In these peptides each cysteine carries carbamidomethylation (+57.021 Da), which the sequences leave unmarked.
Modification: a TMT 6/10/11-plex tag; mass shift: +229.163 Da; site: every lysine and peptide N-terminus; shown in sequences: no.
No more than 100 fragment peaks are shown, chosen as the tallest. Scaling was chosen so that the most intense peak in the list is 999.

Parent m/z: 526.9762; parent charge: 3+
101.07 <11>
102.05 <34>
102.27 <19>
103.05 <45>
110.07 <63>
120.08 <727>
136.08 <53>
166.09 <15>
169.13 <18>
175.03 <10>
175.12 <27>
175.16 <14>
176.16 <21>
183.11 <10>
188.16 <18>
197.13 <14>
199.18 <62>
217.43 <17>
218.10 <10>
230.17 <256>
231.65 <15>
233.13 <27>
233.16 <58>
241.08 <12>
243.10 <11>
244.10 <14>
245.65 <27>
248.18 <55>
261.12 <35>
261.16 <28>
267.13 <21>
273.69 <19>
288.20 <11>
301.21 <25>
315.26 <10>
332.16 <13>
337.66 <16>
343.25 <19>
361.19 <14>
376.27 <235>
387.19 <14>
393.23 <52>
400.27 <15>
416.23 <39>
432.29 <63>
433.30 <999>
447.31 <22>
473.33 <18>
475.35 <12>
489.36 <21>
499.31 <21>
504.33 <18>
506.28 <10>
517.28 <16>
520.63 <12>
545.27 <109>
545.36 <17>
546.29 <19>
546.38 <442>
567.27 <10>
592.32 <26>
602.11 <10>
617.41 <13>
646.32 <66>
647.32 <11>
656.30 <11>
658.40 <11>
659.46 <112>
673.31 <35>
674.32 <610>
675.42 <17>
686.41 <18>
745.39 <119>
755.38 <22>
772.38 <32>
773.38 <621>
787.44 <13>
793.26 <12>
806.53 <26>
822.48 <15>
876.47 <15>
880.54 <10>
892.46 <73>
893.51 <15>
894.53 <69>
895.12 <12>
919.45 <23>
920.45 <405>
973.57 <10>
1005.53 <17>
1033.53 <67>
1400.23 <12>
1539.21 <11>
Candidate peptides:
1. GEEEVFLIGK [0.99]
Modified residues: only the fixed ones; Chemical formula: C67[13C]8H121N13[15N]2O21; Calculated monoisotopic mass: 1577.9071 Da
Annotation: y1 at 376.27 | y2 at 433.30 | y3 at 546.38 | y3^2 at 273.69 | y4 at 659.46 | y5 at 806.53 | b2 at 416.23 | b3 at 545.27 | b4 at 674.32 | b5 at 773.38 | b6 at 920.45 | b7 at 1033.53 | b4-H2O at 656.30 | a3 at 517.28 | a4 at 646.32 | a5 at 745.39 | a6 at 892.46 | a7 at 1005.53 | int FL-CO at 233.16 | int FL at 261.16 | immonium E at 102.05 | immonium F at 120.08 | whole tag at 230.17

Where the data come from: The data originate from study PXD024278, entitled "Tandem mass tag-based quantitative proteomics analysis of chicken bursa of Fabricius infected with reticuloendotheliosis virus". The origin of the sample is Gallus gallus. Recorded for this sample: strain: specific-pathogen-free chicken; material: bursa of Fabricius; fraction: 5. Digestion of the proteins employed trypsin. Acquisition details: instrument Q Exactive Plus, fragmentation HCD.